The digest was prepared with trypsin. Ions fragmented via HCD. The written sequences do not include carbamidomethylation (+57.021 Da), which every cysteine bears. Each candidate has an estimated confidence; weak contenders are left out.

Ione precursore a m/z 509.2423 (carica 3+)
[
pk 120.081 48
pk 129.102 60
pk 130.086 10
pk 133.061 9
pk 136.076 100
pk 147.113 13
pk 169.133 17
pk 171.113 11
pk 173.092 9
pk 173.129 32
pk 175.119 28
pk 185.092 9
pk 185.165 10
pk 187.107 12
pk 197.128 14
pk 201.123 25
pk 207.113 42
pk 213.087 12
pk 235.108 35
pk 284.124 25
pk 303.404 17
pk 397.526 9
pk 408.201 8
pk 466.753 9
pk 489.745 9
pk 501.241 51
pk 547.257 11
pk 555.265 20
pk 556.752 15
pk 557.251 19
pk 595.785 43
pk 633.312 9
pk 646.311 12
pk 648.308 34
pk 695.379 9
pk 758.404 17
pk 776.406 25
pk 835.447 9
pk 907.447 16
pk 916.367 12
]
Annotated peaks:
175.119,y1
501.241,y4
648.308,y5
776.406,y6
907.447,y7
489.745,y8 2+
547.257,y9 2+
595.785,y10 2+
397.526,y10 3+
646.311,y11 2+
235.108,b2
207.113,a2
173.092,internal AT
185.092,internal PD-CO
213.087,internal PD
284.124,internal PDA
120.081,F immonium
136.076,Y immonium
Hits:
* YATPDAMKFPNDR, probability 99%
PTMs: none
Formula: C67H100N18O21S
Theoretical neutral mass: 1524.7031 Da
Mass error: +1.3 ppm
Cleavages seen: 9 of 12
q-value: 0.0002